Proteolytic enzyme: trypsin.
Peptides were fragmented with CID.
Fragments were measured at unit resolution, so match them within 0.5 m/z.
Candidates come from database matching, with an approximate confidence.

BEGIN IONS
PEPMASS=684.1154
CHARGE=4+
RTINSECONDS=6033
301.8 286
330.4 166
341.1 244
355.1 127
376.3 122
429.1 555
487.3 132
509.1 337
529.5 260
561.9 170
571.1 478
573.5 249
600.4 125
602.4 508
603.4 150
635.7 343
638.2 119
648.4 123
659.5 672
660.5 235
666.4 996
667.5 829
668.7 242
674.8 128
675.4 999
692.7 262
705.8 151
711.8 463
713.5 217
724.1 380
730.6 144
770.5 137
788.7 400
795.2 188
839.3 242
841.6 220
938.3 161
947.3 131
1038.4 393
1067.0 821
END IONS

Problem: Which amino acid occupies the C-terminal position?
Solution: Lysine, i.e. K.

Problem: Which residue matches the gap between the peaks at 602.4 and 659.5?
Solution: Gap: 57.1 | Match: glycine (G) | Residue mass: 57.0

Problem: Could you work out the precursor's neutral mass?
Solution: Take the m/z, subtract 1.00728, multiply what remains by 4, and you get 2732.432 Da.

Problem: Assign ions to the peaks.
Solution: 376.3: y1 | 602.4: y3 | 301.8: y3++ | 659.5: y4 | 330.4: y4++ | 509.1: y5++ | 573.5: y6++ | 638.2: y7++ | 666.4: y8++ | 724.1: y9++ | 788.7: y10++ | 839.3: y11++ | 947.3: y13++ | 674.8: y15+++ | 600.4: b4 | 713.5: b5 | 770.5: b6 | 841.6: b7 | 730.6: b13++ | 795.2: b14++ | 1038.4: b16++ | 1067.0: b17++ | 487.3: y2-H2O | 571.1: b10-H2O++ | 635.7: b11-H2O++ | 529.5: b9++ or b3 | 603.4: y3 13C | 660.5: y4 13C

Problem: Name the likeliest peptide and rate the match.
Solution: [+229.1629]-LEGALGADTTEDGEEK[+229.1629]GPEK[+229.1629]
Estimated confidence: very high, 99%
Alternatives: none